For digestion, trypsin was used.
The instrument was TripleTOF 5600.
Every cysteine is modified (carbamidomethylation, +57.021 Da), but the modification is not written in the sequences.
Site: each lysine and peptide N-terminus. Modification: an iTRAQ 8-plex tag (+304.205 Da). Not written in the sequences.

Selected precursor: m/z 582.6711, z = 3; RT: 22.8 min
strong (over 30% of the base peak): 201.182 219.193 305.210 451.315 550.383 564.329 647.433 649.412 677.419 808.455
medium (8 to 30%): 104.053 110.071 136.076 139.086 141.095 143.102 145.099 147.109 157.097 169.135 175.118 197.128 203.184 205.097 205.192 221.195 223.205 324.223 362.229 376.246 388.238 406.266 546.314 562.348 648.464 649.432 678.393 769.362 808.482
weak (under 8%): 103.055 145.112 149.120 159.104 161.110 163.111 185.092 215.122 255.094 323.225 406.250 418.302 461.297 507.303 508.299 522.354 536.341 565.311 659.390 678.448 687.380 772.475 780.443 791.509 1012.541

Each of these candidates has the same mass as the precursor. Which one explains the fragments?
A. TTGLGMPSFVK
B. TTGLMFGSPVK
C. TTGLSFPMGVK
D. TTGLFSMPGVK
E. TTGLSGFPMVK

Choice B (TTGLMFGSPVK). b and y ions with a match: 6 for A, 10 for B, 6 for C, 6 for D and 6 for E.

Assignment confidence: 0.99
Assignments: 104.053 [Imm-M]; 157.097 [int. SP-28]; 169.135 [int. PV-28]; 185.092 [int. SP]; 197.128 [int. PV]; 205.097 [int. FG]; 305.210 [cleaved tag]; 324.223 [y3^2]; 406.266 [b1]; 451.315 [y1]; 507.303 [b2]; 536.341 [a3]; 546.314 [b3-18]; 550.383 [y2]; 564.329 [b3]; 647.433 [y3]; 659.390 [b4-18]; 677.419 [b4]; 808.455 [b5]; 1012.541 [b7]